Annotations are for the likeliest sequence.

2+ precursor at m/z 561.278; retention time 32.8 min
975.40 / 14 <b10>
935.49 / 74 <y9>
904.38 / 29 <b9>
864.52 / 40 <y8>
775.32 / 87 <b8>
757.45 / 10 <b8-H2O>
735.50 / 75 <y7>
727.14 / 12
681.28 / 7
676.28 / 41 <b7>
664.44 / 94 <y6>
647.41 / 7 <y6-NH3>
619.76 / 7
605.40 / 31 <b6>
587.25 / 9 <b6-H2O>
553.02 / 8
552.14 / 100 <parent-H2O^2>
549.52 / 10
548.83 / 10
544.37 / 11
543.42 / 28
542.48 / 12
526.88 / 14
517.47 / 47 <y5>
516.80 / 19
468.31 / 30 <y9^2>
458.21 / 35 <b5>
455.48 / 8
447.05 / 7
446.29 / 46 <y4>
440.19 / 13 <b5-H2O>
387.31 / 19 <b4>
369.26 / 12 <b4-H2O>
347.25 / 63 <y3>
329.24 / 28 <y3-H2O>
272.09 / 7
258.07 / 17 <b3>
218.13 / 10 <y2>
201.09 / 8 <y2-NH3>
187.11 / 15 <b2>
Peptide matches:
1. GEAEAFAVEAK 99%
PTMs: none
Intensity explained: 86%
Observed mass: 1120.541 Da
Residues whose order the peaks leave open: G1-E2

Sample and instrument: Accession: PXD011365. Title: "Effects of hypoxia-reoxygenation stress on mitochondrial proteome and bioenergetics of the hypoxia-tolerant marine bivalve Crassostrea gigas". Source species: Magallana gigas. The sample: material: gill mitochondria. The protein sample was treated with trypsin for digestion. Peptides were fragmented with CID. Fragment m/z values are accurate only to about 0.5.